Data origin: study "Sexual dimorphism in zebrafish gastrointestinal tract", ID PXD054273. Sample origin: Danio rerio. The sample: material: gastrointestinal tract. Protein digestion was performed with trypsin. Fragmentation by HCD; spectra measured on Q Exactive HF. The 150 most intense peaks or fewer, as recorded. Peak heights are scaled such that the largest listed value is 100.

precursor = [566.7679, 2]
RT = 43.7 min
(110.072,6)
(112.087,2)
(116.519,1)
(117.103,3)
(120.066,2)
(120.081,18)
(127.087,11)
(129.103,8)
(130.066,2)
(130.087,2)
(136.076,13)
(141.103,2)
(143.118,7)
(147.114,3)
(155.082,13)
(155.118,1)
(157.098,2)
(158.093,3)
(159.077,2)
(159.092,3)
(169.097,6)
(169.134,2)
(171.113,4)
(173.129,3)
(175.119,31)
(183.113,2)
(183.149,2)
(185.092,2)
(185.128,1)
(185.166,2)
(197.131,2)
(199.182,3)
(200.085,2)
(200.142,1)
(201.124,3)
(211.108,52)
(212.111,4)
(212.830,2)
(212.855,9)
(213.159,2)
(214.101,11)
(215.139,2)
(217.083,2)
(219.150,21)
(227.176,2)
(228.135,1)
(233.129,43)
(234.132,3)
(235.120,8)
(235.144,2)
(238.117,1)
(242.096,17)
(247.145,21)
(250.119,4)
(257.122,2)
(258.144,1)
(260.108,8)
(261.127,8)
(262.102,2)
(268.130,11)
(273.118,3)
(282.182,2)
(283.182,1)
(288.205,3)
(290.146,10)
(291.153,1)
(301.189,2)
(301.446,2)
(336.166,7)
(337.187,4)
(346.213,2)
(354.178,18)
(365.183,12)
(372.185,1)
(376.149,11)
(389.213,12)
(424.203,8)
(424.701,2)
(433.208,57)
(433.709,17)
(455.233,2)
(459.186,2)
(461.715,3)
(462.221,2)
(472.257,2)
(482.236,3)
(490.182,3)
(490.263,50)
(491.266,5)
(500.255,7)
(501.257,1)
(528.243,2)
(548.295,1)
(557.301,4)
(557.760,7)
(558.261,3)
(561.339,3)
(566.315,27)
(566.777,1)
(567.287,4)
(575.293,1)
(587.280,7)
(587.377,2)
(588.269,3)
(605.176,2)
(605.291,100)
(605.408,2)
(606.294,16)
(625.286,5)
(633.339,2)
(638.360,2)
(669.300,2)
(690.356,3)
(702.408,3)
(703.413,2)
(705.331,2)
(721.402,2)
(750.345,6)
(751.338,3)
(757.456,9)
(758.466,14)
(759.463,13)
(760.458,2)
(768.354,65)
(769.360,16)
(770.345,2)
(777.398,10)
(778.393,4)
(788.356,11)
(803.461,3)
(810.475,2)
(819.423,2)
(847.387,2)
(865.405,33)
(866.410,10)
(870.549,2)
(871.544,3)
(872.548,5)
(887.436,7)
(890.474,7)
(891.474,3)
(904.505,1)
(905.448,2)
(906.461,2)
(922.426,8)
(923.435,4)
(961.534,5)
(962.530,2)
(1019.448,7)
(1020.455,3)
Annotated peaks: y_1 = 175.119, y_2 = 290.146, y_3 = 389.213, y_4 = 490.263, y_5 = 605.291, y_6 = 768.354, y_7 = 865.405, y_7^2 = 433.208, y_8 = 922.426, y_8^2 = 461.715, y_9 = 1019.448, b_2 = 211.108, b_3 = 268.130, b_4 = 365.183, b_5 = 528.243, y_1-NH3 = 158.093, y_2-NH3 = 273.118, y_3-NH3 = 372.185, y_4-H2O = 472.257, y_5-H2O = 587.280, y_5-NH3 = 588.269, y_6-H2O = 750.345, y_7-H2O^2 = 424.203, b_3-H2O = 250.119, a_2 = 183.113, a_4 = 337.187, a_5 = 500.255, p-H2O^2 = 557.760, int(GP-CO) = 127.087, int(GP) = 155.082, int(TV-CO) = 173.129, int(TV) = 201.124, int(DT) = 217.083, int(PYD) = 376.149, immonium R-NH3 = 112.087, immonium Y = 136.076, b_2 isotope = 212.111, y_7-H2O^2 isotope = 424.701, y_7^2 isotope = 433.709, y_8^2 isotope = 462.221, y_4 isotope = 491.266, a_5 isotope = 501.257, p-H2O^2 isotope = 558.261, y_5 isotope = 606.294, y_6 isotope = 769.360, y_7 isotope = 866.410, y_8 isotope = 923.435, y_9 isotope = 1020.455
Candidate peptides: {"LN[Ammonia-loss]GPYDTVDR": "moderate, 75%"}
Precursor neutral mass: 1131.521 Da